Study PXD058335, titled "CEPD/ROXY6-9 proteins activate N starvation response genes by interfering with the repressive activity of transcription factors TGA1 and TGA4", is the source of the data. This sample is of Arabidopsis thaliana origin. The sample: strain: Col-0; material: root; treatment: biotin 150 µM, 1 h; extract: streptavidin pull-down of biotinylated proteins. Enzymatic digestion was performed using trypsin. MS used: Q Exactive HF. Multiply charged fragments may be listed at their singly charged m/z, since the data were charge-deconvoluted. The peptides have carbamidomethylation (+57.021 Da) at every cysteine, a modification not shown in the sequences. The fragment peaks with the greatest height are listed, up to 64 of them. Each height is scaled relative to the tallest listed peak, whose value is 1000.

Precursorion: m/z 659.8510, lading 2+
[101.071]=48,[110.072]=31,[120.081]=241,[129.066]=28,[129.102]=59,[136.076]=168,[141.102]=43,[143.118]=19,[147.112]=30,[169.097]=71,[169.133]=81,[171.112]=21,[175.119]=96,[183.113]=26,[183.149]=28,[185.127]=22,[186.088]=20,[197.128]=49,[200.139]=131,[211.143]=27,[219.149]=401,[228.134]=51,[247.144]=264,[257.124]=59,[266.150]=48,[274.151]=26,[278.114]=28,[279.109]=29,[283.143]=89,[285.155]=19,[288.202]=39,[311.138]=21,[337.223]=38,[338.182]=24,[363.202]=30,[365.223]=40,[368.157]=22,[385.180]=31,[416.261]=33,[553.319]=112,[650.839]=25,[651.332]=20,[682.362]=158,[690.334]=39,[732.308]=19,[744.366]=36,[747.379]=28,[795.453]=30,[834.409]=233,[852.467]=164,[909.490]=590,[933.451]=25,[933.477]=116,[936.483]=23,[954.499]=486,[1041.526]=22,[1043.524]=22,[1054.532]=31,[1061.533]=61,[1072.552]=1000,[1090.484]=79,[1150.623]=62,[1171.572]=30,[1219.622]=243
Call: VFYGGIEHQLR [0.99]
Modifications: none
Formula: C61H91N17O16
Monoisotopic mass: 1317.6830 Da
Cleavages seen: 10 of 10
Fragment matches: 175.12: y1 +R, 288.20: y2 +L, 416.26: y3 +Q, 553.32: y4 +H, 682.36: y5 +E, 795.45: y6 +I, 852.47: y7 +G, 909.49: y8 +G, 1072.55: y9 +Y, 1219.62: y10 +F, 247.14: b2 +VF, 1054.53: y9-H2O, 219.15: a2, 650.84: p-H2O++, 651.33: p-NH3++, 143.12: internal GI-CO, 171.11: internal GI, 228.13: internal GGI, 278.11: internal YGG, 283.14: internal FY-CO, 311.14: internal FY, 101.07: imm. Q, 110.07: imm. H, 120.08: imm. F, 136.08: imm. Y